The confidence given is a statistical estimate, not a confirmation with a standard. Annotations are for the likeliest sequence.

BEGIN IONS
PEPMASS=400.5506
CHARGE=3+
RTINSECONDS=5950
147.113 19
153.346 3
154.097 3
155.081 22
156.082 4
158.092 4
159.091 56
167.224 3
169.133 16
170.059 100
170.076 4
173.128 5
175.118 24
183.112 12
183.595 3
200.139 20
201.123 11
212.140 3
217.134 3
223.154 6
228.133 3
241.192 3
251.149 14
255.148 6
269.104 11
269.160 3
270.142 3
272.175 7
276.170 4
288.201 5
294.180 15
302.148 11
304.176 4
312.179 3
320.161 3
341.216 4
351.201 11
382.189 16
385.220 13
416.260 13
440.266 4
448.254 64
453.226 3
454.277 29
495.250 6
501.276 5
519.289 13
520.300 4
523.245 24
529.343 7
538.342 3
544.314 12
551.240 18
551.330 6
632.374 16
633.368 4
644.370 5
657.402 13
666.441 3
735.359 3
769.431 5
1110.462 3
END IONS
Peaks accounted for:
448.254  y4
159.091  W immonium
147.113  y1
632.374  y6
382.189  internal LMH
294.180  y2
519.289  y5
385.220  y7^2+
302.148  internal PGF
351.201  y3
272.175  a2
769.431  y7
276.170  y2-H2O
453.226  internal MHLA
Candidates, best first:
#1 WLMHLAPGFK 99%
Chemical formula: C59H86N14O11S; Intensity explained: 35%; Backbone bonds with an ion: 7 of 9; Protein match: UPF0696 protein C11orf68 (C11orf68, Q9H3H3); Position in protein: 170-179; Taxon: Homo sapiens; Precursor neutral mass: 1198.630 Da; Order taken from the database: W1-M3

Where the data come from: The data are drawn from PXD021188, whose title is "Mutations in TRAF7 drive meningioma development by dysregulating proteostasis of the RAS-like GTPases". Source species: Homo sapiens. Experimental condition: material: primary meningeal cells; extract: tryptic digest, total proteome. Digestion enzyme: trypsin. MS/MS acquired on Q Exactive HF.